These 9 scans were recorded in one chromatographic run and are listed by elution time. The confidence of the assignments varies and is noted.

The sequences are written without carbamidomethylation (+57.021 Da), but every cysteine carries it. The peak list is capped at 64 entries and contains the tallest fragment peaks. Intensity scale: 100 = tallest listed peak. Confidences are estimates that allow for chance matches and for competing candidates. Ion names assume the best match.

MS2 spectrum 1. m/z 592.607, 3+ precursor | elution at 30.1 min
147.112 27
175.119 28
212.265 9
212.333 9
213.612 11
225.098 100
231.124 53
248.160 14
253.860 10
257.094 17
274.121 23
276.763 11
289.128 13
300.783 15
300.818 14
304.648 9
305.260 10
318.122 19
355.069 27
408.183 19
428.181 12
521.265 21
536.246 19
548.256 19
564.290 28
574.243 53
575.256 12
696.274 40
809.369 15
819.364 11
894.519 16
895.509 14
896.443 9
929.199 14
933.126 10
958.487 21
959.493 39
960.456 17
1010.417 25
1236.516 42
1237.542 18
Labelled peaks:
147.112 → y1
248.160 → y2
536.246 → y4
696.274 → y5
809.369 → y6
1236.516 → y10
274.121 → b2
521.265 → b4-H2O
First choice: ICKHPESNLCCQTK isolated at M+1 0.99
PTMs: only the fixed ones; Molecular formula: C71H119N23O24S3; Cleavages seen: 7 of 13; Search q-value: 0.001; Measured neutral mass: 1774.799 Da (M+1 peak)

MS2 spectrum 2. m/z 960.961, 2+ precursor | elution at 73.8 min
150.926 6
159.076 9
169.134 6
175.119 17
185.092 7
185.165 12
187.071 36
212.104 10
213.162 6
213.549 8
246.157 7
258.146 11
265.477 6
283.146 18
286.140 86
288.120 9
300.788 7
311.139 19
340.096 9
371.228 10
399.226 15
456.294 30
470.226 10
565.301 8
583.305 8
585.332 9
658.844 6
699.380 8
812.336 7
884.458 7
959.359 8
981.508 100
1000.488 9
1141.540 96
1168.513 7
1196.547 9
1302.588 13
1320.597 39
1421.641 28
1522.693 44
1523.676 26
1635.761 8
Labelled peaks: no ion series assigned
First choice: no peptide assigned
Measured neutral mass: 1919.907 Da

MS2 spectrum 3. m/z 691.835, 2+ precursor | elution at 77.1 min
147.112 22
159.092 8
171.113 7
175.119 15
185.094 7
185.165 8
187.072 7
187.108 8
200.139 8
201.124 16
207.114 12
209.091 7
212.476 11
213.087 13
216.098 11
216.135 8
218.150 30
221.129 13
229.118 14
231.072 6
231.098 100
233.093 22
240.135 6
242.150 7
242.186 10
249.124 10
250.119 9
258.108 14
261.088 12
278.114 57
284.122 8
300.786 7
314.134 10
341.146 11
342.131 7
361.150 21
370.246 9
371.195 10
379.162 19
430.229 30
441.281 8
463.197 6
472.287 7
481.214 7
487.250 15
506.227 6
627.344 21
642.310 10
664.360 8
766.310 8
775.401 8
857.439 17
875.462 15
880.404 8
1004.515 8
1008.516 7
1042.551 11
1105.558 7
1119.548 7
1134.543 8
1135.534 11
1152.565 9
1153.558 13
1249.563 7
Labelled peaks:
231.098 → y2
487.250 → y4
857.439 → y8
1004.515 → y9
1105.558 → y10
278.114 → b2
379.162 → b3
1152.565 → b10
213.087 → y2-H2O
341.146 → y3-H2O
342.131 → y3-NH3
261.088 → b2-NH3
361.150 → b3-H2O
766.310 → b7-NH3
1134.543 → b10-H2O
1135.534 → b10-NH3
250.119 → a2
258.108 → internal-GEA
370.246 → internal-LKQ
371.195 → internal-GEAL
441.281 → internal-ALKQ
First choice: YNTFGEALKQPD 0.90
PTMs: none; Molecular formula: C62H91N15O21; Cleavages seen: 5 of 11; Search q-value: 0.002; Measured neutral mass: 1381.655 Da

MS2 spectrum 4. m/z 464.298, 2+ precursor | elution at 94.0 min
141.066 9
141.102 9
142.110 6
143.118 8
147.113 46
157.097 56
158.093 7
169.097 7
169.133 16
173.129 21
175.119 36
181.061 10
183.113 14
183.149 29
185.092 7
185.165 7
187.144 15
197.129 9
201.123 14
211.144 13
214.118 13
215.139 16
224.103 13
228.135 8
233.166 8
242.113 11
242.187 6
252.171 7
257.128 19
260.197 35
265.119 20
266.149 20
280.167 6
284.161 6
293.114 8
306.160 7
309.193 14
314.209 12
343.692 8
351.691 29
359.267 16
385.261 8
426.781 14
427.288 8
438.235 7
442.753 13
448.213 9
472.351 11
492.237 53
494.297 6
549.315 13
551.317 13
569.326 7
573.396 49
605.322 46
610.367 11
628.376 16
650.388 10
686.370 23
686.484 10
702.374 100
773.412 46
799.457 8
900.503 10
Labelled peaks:
147.113 → y1
260.197 → y2
359.267 → y3
472.351 → y4
573.396 → y5
686.484 → y6
385.261 → y7 2+
242.113 → b3
569.326 → b6
242.187 → y2-H2O
426.781 → y8-H2O 2+
141.066 → b2-H2O
224.103 → b3-H2O
438.235 → b5-H2O
551.317 → b6-H2O
650.388 → b7-H2O
214.118 → a3
314.209 → internal-TLV
427.288 → internal-ITLV
First choice: GTT[-18.0106]ITLVLK 0.60; GT[-18.0106]TITLVLK 0.30
Localization is not certain.
Measured neutral mass: 926.581 Da

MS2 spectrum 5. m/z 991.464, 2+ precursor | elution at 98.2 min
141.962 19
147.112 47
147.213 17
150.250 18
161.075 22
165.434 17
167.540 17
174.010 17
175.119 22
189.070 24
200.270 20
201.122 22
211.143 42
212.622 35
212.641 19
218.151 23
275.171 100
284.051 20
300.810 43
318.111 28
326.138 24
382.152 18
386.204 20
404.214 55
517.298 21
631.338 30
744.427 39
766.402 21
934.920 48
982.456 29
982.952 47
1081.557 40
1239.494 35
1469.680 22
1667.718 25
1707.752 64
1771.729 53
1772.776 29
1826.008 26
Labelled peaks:
147.112 → y1
218.151 → y2
275.171 → y3
404.214 → y4
517.298 → y5
631.338 → y6
744.427 → y7
1081.557 → y10
934.920 → y17 2+
211.143 → b2
1707.752 → b15
201.122 → y2-NH3
386.204 → y4-H2O
1667.718 → y15-NH3
982.456 → parent-H2O 2+
982.952 → parent-NH3 2+
First choice: LPSSEEEESLDINIEGAK and a sodium ion in place of a proton (+21.982 Da), position not fixed by the fragments 0.90
Measured neutral mass: 1980.913 Da

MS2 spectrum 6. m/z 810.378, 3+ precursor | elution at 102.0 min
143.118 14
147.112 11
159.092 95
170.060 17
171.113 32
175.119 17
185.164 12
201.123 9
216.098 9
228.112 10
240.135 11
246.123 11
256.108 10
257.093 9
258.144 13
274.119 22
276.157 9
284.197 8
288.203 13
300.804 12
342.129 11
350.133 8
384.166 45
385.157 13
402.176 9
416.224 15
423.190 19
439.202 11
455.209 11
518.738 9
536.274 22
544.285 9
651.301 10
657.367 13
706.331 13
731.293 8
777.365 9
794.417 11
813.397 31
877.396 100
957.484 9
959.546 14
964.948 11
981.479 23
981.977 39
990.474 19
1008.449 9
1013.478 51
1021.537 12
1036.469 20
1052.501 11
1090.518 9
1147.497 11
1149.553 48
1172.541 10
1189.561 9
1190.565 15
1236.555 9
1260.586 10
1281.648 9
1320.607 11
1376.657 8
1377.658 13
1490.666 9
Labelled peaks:
147.112 → y1
276.157 → y2
423.190 → y3
536.274 → y4
651.301 → y5
877.396 → y7
439.202 → y7 2+
990.474 → y8
1320.607 → y11
964.948 → y16 2+
1013.478 → y17 2+
274.119 → b2
402.176 → b3
258.144 → y2-H2O
813.397 → y7-CH4SO
777.365 → y13-NH3 2+
981.479 → y17-CH4SO 2+
256.108 → b2-H2O
384.166 → b3-H2O
246.123 → a2
216.098 → internal-SQ
342.129 → internal-PED
706.331 → internal-PPTCLH
731.293 → internal-PEDIM[+15.9949]E
159.092 → Imm-W
981.977 → y17-CH4SO 2+ M+1
First choice: WSQPPTCLHACVIPEDIM[+15.9949]EK isolated at M+2 0.99
PTMs: oxidation on M18; Molecular formula: C105H163N27O33S3; Cleavages seen: 11 of 19; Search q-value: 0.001; Measured neutral mass: 2428.112 Da (M+2 peak)

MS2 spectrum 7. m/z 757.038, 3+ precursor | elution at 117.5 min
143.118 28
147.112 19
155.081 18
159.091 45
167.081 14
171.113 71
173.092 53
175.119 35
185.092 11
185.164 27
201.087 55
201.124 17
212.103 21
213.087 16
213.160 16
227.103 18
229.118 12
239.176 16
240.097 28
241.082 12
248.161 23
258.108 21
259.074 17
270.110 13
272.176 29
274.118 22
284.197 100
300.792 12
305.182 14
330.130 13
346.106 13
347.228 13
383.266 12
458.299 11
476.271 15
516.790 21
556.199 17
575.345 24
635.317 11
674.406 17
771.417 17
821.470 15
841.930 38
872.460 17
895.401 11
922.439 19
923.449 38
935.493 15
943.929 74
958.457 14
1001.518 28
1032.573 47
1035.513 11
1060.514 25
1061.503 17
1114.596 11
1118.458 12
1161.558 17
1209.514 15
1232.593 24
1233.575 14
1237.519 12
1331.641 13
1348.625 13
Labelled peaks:
147.112 → y1
248.161 → y2
347.228 → y3
476.271 → y4
575.345 → y5
674.406 → y6
821.470 → y7
1032.573 → y9
516.790 → y9 2+
841.930 → y15 2+
201.087 → b2
330.130 → b3
1237.519 → b11
1118.458 → b10-H2O
173.092 → a2
First choice: AEEQEPELTSTPNFVVEVTK, carrying a sodium ion in place of a proton (+21.982 Da) at an undetermined site 0.90
Measured neutral mass: 2268.092 Da

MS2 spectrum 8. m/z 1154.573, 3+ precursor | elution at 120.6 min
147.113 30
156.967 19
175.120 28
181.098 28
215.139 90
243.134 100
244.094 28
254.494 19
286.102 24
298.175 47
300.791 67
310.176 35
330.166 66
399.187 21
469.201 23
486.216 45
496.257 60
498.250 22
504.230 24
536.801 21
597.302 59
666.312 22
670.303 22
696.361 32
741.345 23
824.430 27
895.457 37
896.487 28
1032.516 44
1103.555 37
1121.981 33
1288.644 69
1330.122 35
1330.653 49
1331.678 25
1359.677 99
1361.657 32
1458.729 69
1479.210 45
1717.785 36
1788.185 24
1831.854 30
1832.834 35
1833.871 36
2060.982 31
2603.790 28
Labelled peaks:
147.113 → y1
310.176 → y2
496.257 → y3
597.302 → y4
696.361 → y5
824.430 → y6
895.457 → y7
1032.516 → y8
1103.555 → y9
1288.644 → y11
1359.677 → y12
1458.729 → y13
2060.982 → y18
1330.653 → y24 2+
1479.210 → y27 2+
243.134 → b2
330.166 → b3
504.230 → b5
399.187 → b4-H2O
486.216 → b5-H2O
215.139 → a2
298.175 → internal-PTV
First choice: IESSSPTVAEGQTLDLN[+0.9840]CVVAGQAHAQVTWYK isolated at M+1 0.80; IESSSPTVAEGQTLDLNCVVAGQAHAQVTWYK isolated at M+2 0.05
Either deamidation, or the instrument picked a heavier isotope.
Measured neutral mass: 3460.697 Da (M+1 peak)

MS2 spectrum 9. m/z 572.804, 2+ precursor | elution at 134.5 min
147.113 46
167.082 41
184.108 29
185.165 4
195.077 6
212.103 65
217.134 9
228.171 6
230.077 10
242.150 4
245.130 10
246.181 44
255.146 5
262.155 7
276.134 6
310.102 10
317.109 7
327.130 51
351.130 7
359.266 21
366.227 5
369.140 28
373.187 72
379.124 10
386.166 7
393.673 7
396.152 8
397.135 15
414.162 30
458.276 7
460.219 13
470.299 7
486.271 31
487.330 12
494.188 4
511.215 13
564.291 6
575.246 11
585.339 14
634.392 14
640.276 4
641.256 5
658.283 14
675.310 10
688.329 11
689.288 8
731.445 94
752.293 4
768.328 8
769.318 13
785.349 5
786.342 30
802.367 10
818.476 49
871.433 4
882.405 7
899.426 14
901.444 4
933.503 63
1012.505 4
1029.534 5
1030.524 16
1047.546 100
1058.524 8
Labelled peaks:
147.113 → y1
246.181 → y2
359.266 → y3
634.392 → y5
731.445 → y6
366.227 → y6 2+
818.476 → y7
933.503 → y8
1047.546 → y9
212.103 → b2
327.130 → b3
414.162 → b4
511.215 → b5
658.283 → b6
786.342 → b7
899.426 → b8
228.171 → y2-H2O
470.299 → y4-NH3
1029.534 → y9-H2O
1030.524 → y9-NH3
195.077 → b2-NH3
310.102 → b3-NH3
396.152 → b4-H2O
397.135 → b4-NH3
494.188 → b5-NH3
640.276 → b6-H2O
641.256 → b6-NH3
768.328 → b7-H2O
769.318 → b7-NH3
882.405 → b8-NH3
184.108 → a2
386.166 → a4
871.433 → a8
564.291 → parent-NH3 2+
217.134 → internal-PF-CO
230.077 → internal-ND
242.150 → internal-QI
245.130 → internal-PF
276.134 → internal-FQ
317.109 → internal-NDS
373.187 → internal-PFQ
460.219 → internal-SPFQ
486.271 → internal-PFQI
585.339 → internal-PFQIV
First choice: PNDSPFQIVK 0.99
PTMs: none; Molecular formula: C52H81N13O16; Cleavages seen: 9 of 9; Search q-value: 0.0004; Measured neutral mass: 1143.593 Da

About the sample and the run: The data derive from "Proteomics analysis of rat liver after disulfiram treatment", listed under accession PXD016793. Sample from Rattus norvegicus. Recorded for this sample: strain: Sprague-Dawley; material: liver; treatment: none (standard diet alone); dose: 0 mg/kg body weight; medium: standard diet; time: 12 weeks. The peptides come from proteins digested with trypsin. Fragmentation by HCD; spectra measured on Q Exactive.